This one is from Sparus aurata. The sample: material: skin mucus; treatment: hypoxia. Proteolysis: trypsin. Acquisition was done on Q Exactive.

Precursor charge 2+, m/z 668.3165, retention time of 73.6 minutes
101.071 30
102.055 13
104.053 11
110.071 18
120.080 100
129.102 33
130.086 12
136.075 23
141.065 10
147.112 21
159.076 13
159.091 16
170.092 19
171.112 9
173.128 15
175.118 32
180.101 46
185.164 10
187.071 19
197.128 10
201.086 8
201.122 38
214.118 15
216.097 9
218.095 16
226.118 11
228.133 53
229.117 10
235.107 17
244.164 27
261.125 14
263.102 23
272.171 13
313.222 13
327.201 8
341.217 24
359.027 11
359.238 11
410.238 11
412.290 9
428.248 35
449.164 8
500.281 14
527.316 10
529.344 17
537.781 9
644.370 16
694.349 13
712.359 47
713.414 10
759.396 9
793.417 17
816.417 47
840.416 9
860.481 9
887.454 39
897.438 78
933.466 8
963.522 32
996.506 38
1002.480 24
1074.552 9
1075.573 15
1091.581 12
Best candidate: ADFDAGDDAVALR
Probability: 90%
Chemical formula: C56H86N16O22
Calculated monoisotopic mass: 1334.6103 Da
Intensity explained: 25%
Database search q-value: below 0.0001
From protein: Annexin (ANXA3, A0A671XI51)
Position in protein: 62-74
Precursor neutral mass: 1334.618 Da
Peak identities:
101.071 30 unassigned
102.055 13 unassigned
104.053 11 unassigned
110.071 18 unassigned
120.080 100 Imm-F
129.102 33 unassigned
130.086 12 unassigned
136.075 23 unassigned
141.065 10 unassigned
147.112 21 unassigned
159.076 13 a2
159.091 16 unassigned
170.092 19 unassigned
171.112 9 unassigned
173.128 15 unassigned
175.118 32 y1
180.101 46 unassigned
185.164 10 unassigned
187.071 19 b2
197.128 10 unassigned
201.086 8 unassigned
201.122 38 unassigned
214.118 15 unassigned
216.097 9 unassigned
218.095 16 unassigned
226.118 11 unassigned
228.133 53 unassigned
229.117 10 unassigned
235.107 17 unassigned
244.164 27 unassigned
261.125 14 unassigned
263.102 23 unassigned
272.171 13 unassigned
313.222 13 unassigned
327.201 8 unassigned
341.217 24 unassigned
359.027 11 unassigned
359.238 11 y3
410.238 11 unassigned
412.290 9 unassigned
428.248 35 unassigned
449.164 8 b4
500.281 14 unassigned
527.316 10 unassigned
529.344 17 y5
537.781 9 unassigned
644.370 16 y6
694.349 13 unassigned
712.359 47 unassigned
713.414 10 unassigned
759.396 9 y7
793.417 17 unassigned
816.417 47 y8
840.416 9 unassigned
860.481 9 unassigned
887.454 39 y9
897.438 78 unassigned
933.466 8 unassigned
963.522 32 unassigned
996.506 38 unassigned
1002.480 24 y10
1074.552 9 unassigned
1075.573 15 unassigned
1091.581 12 unassigned
Looks chimeric with: IM(+15.99)NTFSVVPSPK/2 at m/z 668.35, with y1 147.112, y2 244.164, b2 261.125, y4 428.248, y5 527.316, y7 713.414, y8 860.481, y10 1075.573